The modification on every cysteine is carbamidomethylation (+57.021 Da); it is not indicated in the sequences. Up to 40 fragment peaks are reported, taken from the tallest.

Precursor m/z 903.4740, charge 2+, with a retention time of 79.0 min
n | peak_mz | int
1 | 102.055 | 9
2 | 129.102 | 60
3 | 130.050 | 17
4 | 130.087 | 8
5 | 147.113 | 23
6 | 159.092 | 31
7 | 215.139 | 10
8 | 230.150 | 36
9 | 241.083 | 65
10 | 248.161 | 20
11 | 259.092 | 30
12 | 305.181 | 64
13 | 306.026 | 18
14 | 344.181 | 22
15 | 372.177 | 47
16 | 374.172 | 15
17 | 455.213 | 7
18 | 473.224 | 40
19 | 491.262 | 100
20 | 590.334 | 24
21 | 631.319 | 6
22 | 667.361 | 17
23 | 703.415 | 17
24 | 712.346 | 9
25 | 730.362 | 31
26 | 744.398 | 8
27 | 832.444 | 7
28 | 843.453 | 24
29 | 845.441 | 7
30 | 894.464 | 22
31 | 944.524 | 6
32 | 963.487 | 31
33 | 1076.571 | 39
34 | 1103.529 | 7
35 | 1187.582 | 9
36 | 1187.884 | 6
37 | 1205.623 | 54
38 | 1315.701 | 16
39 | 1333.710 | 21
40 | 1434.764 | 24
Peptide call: [Acetyl]-SELTKELMELVWGTK (99%)
Modifications: acetylation on the N-terminus
Formula: C81H132N18O26S
Calculated mass: 1804.9281 Da
Precursor error: +3.0 ppm
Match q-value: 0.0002
Taxon: Homo sapiens
Measured neutral mass: 1804.933 Da
Order not shown by the fragments: M8-E9
Peak annotations: 102.055 is a1+ | 129.102 is y1-H2O+ | 130.050 is b1+ | 130.087 is y1-NH3+ | 147.113 is y1+ | 159.092 is W immonium | 215.139 is int LT | 230.150 is y2-H2O+ | 241.083 is b2-H2O+ | 248.161 is y2+ | 259.092 is b2+ | 305.181 is y3+ | 344.181 is a3+ | 372.177 is b3+ | 374.172 is int ELM | 455.213 is b4-H2O+ | 473.224 is b4+ | 491.262 is y4+ | 590.334 is y5+ | 667.361 is y11++ | 703.415 is y6+ | 712.346 is b6-H2O+ | 730.362 is b6+ | 843.453 is b7+ | 894.464 is precursor-H2O++ | 963.487 is y8+ | 1076.571 is y9+ | 1103.529 is b9+ | 1205.623 is y10+ | 1333.710 is y11+ | 1434.764 is y12+

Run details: The origin of the sample is Homo sapiens. Sample details: run type: fraction series; material: kidney cortex biopsy, pooled; fraction: gel slice 14. Proteolytic enzyme: trypsin. The instrument used was Q Exactive HF.